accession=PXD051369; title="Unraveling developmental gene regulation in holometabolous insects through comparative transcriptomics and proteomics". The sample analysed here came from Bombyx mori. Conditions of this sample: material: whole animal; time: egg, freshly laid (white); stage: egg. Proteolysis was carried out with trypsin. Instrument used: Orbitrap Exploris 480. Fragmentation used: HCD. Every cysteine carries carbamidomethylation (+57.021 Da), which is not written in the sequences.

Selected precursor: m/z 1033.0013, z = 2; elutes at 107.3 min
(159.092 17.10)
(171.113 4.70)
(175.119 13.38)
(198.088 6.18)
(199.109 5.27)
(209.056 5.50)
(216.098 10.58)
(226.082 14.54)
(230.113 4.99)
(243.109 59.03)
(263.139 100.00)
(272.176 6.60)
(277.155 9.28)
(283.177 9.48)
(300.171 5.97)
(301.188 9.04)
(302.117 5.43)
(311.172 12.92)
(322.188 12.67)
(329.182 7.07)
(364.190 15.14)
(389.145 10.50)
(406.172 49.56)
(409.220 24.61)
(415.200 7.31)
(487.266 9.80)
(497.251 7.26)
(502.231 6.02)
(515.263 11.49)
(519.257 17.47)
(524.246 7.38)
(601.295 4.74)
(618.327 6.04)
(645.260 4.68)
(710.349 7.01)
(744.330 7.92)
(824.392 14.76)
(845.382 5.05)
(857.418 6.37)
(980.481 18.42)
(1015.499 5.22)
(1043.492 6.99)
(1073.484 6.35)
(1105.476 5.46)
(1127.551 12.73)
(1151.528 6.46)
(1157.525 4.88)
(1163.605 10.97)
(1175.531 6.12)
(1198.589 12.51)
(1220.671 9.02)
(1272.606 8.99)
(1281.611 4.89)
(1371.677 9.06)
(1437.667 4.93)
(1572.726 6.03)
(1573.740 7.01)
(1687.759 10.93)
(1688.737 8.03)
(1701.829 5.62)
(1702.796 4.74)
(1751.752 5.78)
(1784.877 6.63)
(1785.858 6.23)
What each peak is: y2 263.139 | y3 364.190 | y12 1437.667 | b3 216.098 | b4 329.182 | b5 515.263 | b11 1272.606 | b12 1371.677 | b15 1701.829 | b3-18 198.088 | b4-18 311.172 | b5-18 497.251 | b16-18 1784.877 | b16-17 1785.858 | a4 301.188 | a5 487.266 | W immonium 159.092
Leading candidate: AGSIWINTYEHVTTQTPF
Estimated confidence: 0.99
Chemical formula: C95H137N23O29; Theoretical neutral mass: 2063.9953 Da; Intensity explained: 34%; Backbone bonds with an ion: 8 of 17; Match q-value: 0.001; Species: Bombyx mori; Specificity: one end was not made by the enzyme; Order not shown by the fragments: A1-S3, N7-H11, T13-Q15, P17-F18